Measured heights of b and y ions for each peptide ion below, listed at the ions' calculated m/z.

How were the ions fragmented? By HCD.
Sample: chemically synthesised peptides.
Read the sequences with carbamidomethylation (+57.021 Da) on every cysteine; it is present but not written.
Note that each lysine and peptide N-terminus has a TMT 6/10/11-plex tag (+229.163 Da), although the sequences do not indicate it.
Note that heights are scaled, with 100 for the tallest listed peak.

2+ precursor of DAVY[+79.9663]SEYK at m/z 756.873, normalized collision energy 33
345.197,100.0 <b1>
416.234,49.0 <b2>
376.276,44.0 <y1>
515.303,34.0 <b3>
539.339,34.0 <y2>
1168.549,20.0 <y7>
755.414,18.0 <y4>
758.332,14.0 <b4>
974.407,13.0 <b6>
998.443,13.0 <y5>
1097.512,9.0 <y6>
668.382,7.0 <y3>
1137.470,7.0 <b7>
845.364,4.0 <b5>

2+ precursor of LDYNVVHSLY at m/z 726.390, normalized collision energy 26
933.524,100.0 <b6>
579.311,94.0 <b8(2+)>
535.795,64.0 <b7(2+)>
635.853,34.0 <b9(2+)>
834.456,34.0 <b5>
519.256,30.0 <y4>
735.387,12.0 <b4>
1070.583,7.0 <b7>
458.281,6.0 <b2>
618.325,5.0 <y5>
182.081,4.0 <y1>
621.345,3.0 <b3>

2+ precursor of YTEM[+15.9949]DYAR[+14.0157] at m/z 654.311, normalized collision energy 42
423.235,100.0 <y3>
189.135,93.0 <y1>
393.234,33.0 <b1>
623.324,31.0 <b3>
494.281,20.0 <b2>
538.262,12.0 <y4>
885.386,8.0 <b5>
260.172,7.0 <y2>
770.359,1.0 <b4>
1048.449,1.0 <b6>

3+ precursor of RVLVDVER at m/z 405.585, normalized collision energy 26
406.763,100.0 <b5(2+)>
520.819,99.0 <b7(2+)>
175.119,57.0 <y1>
403.230,35.0 <y3>
518.257,33.0 <y4>
456.297,20.0 <b6(2+)>
617.325,14.0 <y5>
193.639,7.0 <b1(2+)>
304.162,5.0 <y2>
349.250,5.0 <b4(2+)>
299.716,3.0 <b3(2+)>
730.409,3.0 <y6>
829.478,3.0 <y7>
812.519,2.0 <b5>
911.588,2.0 <b6>
243.174,1.0 <b2(2+)>

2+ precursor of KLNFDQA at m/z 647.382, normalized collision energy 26
538.829,100.0 <b5(2+)>
602.858,29.0 <b6(2+)>
481.315,6.0 <b4(2+)>
587.428,3.0 <b1>
218.114,2.0 <y2>
1076.651,2.0 <b5>
814.555,1.0 <b3>

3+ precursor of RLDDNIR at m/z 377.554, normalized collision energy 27
307.695,100.0 <b3(2+)>
365.208,97.0 <b4(2+)>
422.230,85.0 <b5(2+)>
517.273,63.0 <y4>
175.119,55.0 <y1>
402.246,47.0 <y3>
478.772,27.0 <b6(2+)>
288.203,17.0 <y2>
632.300,13.0 <y5>
193.639,9.0 <b1(2+)>
843.452,8.0 <b5>

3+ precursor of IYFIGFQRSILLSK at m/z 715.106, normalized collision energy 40
343.254,100.0 <b1>
463.308,75.0 <y2>
653.386,66.0 <b3>
376.276,61.0 <y1>
823.492,60.0 <b5>
576.392,58.0 <y3>
506.318,57.0 <b2>
901.032,53.0 <y13(2+)>
689.476,50.0 <y4>
766.470,42.0 <b4>
889.592,36.0 <y6>
970.560,28.0 <b6>
819.501,20.0 <y12(2+)>
802.560,17.0 <y5>
784.464,12.0 <b11(2+)>
627.863,11.0 <b8(2+)>
745.966,11.0 <y11(2+)>
1098.619,11.0 <b7>
727.922,10.0 <b10(2+)>
671.379,9.0 <b9(2+)>
841.006,7.0 <b12(2+)>
1377.842,7.0 <y10>
884.522,6.0 <b13(2+)>
1490.926,5.0 <y11>
523.350,4.0 <y7(2+)>
587.379,4.0 <y8(2+)>
660.914,3.0 <y9(2+)>
1320.820,3.0 <y9>
445.300,2.0 <y6(2+)>

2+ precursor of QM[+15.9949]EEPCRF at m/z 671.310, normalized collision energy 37
579.271,100.0 <y4>
358.229,45.0 <b1>
763.349,40.6 <b4>
708.313,27.5 <y5>
634.307,16.5 <b3>
837.356,16.5 <y6>
588.771,8.8 <b7(2+)>
322.187,7.7 <y2>
166.086,5.5 <y1>
505.264,5.5 <b2>
984.391,4.4 <y7>
1020.433,4.4 <b6>
482.218,2.2 <y3>

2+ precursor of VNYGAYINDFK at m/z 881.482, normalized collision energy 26
523.344,100.0 <y2>
1239.621,70.0 <b9>
329.239,41.0 <b1>
1433.726,33.0 <y10>
376.276,25.0 <y1>
1156.620,24.0 <y8>
752.414,23.0 <y4>
734.403,20.0 <b5>
897.467,20.0 <b6>
443.282,19.0 <b2>
606.345,19.0 <b3>
1010.551,16.0 <b7>
865.498,15.0 <y5>
1028.561,15.0 <y6>
1319.683,12.0 <y9>
663.366,11.0 <b4>
1386.689,9.0 <b10>
638.371,8.0 <y3>
1099.599,7.0 <y7>
1124.594,7.0 <b8>

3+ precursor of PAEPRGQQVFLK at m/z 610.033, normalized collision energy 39
651.398,100.0 <y9(2+)>
527.303,72.0 <b3>
837.478,50.0 <b6>
636.428,39.0 <y3>
376.276,37.0 <y1>
489.360,27.0 <y2>
398.260,18.0 <b2>
735.497,13.0 <y4>
670.370,10.0 <b10(2+)>
390.732,7.0 <b5(2+)>
596.835,7.0 <b9(2+)>
547.301,6.0 <b8(2+)>
726.912,6.0 <b11(2+)>
1048.635,5.0 <y7>
419.243,4.0 <b6(2+)>
751.438,4.0 <y11(2+)>
863.555,4.0 <y5>
483.272,3.0 <b7(2+)>
624.355,2.0 <b4>
780.457,2.0 <b5>
991.614,2.0 <y6>

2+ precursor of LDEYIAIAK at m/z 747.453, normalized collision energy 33
458.281,100.0 <b2>
447.313,88.0 <y2>
631.434,79.0 <y4>
750.387,68.0 <b4>
376.276,62.0 <y1>
587.324,57.0 <b3>
863.471,53.0 <b5>
934.508,51.0 <b6>
343.254,46.0 <b1>
744.518,42.0 <y5>
560.397,40.0 <y3>
1047.592,35.0 <b7>
907.581,27.0 <y6>
1036.624,27.0 <y7>
1151.651,21.0 <y8>
1118.630,17.0 <b8>

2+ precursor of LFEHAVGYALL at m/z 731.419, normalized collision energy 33
492.279,100.0 <b7(2+)>
609.329,75.0 <b9(2+)>
414.234,68.0 <b5(2+)>
573.811,58.0 <b8(2+)>
463.768,36.0 <b6(2+)>
827.461,12.0 <b5>
619.365,11.0 <b3>
756.424,10.0 <b4>
245.186,7.0 <y2>
665.871,7.0 <b10(2+)>
926.530,7.0 <b6>
983.551,4.0 <b7>
343.254,2.0 <b1>
490.323,2.0 <b2>
1146.615,2.0 <b8>
1217.652,2.0 <b9>

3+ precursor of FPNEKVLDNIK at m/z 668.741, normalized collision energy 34
814.493,100.0 <y10(2+)>
701.411,91.0 <b8(2+)>
377.239,60.0 <b1>
603.403,55.0 <y3>
376.276,36.0 <y1>
644.424,31.0 <y7(2+)>
587.355,29.0 <b6(2+)>
643.897,22.0 <b7(2+)>
537.821,19.0 <b5(2+)>
718.430,19.0 <y4>
831.514,15.0 <y5>
758.432,14.0 <b9(2+)>
489.360,10.0 <y2>
717.377,8.0 <b4>
930.582,7.0 <y6>
708.945,6.0 <y8(2+)>
765.966,3.0 <y9(2+)>

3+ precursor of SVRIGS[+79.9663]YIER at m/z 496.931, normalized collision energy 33
175.119,100.0 <y1>
286.690,34.0 <b3(2+)>
580.309,23.0 <y4>
417.246,19.0 <y3>
304.162,16.0 <y2>
657.836,15.0 <b9(2+)>
371.742,14.0 <b5(2+)>
416.271,14.0 <b2>
593.315,11.0 <b8(2+)>
317.202,8.0 <b1>